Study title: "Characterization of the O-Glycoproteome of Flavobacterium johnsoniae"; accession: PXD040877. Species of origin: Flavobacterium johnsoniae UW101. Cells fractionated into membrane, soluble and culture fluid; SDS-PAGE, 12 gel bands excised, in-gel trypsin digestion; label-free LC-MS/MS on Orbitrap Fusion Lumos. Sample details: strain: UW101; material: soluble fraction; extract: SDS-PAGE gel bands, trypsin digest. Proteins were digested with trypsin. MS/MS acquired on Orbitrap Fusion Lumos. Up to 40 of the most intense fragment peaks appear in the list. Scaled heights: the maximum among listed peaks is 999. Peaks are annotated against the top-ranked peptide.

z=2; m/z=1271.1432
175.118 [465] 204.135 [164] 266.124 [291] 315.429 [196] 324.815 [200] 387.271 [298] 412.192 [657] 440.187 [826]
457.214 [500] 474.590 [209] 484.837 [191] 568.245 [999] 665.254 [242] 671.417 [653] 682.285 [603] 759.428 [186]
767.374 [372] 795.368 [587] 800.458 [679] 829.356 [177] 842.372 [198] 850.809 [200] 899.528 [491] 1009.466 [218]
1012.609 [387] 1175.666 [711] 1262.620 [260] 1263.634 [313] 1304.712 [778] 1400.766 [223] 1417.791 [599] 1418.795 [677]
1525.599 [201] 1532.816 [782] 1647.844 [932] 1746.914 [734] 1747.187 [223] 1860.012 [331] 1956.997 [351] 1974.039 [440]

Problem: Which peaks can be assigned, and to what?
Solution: {"y1 +R": 175.118, "y3 +IV": 387.271, "y6 +NGI": 671.417, "y7 +E": 800.458, "y8 +V": 899.528, "y9 +L": 1012.609, "y10 +Y": 1175.666, "y11 +E": 1304.712, "y12 +I": 1417.791, "y13 +D": 1532.816, "y14 +D": 1647.844, "y15 +V": 1746.914, "y16 +L": 1860.012, "y17 +N": 1974.039, "b4": 440.187, "b5 +Q": 568.245, "b6 +N": 682.285, "b7 +L": 795.368, "b9 +VD": 1009.466, "y12-NH3": 1400.766, "y17-NH3": 1956.997, "b6-NH3": 665.254, "a4": 412.192, "a7": 767.374, "prec-NH3++": 1262.620, "int(HQ)": 266.124, "y12 13C": 1418.795}

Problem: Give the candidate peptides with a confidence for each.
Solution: STNHQNLVDDIEYLVENGIIVR (very high, 99%)